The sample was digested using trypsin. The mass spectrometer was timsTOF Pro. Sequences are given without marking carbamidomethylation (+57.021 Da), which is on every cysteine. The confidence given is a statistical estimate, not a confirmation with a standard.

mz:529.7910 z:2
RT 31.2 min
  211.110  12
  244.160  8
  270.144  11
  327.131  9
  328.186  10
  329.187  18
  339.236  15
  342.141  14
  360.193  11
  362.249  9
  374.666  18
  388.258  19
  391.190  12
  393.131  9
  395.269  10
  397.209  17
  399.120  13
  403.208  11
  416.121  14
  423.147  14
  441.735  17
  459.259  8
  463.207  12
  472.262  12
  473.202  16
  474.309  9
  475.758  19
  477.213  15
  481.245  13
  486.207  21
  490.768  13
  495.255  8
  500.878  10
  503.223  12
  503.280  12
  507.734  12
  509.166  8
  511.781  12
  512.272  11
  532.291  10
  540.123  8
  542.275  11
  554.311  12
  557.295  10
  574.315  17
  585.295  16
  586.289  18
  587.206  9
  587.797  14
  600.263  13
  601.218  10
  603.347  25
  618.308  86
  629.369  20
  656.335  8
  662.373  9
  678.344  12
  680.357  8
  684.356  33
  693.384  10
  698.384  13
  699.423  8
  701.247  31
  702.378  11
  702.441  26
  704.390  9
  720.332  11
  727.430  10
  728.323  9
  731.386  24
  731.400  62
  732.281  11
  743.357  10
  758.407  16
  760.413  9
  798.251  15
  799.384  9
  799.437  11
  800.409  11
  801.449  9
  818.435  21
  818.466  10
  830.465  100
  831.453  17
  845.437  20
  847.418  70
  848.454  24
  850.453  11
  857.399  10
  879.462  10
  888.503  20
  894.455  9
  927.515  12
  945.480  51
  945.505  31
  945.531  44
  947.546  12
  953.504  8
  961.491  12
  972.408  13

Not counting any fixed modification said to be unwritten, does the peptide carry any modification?
None to report.

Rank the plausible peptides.
LDVLDDAAVK, high, 99%

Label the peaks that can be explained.
830.465 y8
618.308 y6
731.400 y7
945.480 y9
388.258 y4
503.280 y5
211.110 b2-H2O
328.186 b3
894.455 b9-H2O

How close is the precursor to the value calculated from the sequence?
The calculated value is m/z 529.7900, and the resulting error is +1.8 ppm.

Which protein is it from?
Oxidoreductase, short chain dehydrogenase/reductase family (BruAb1_0238, Q57FD9), residues 58 to 67.

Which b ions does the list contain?
b3.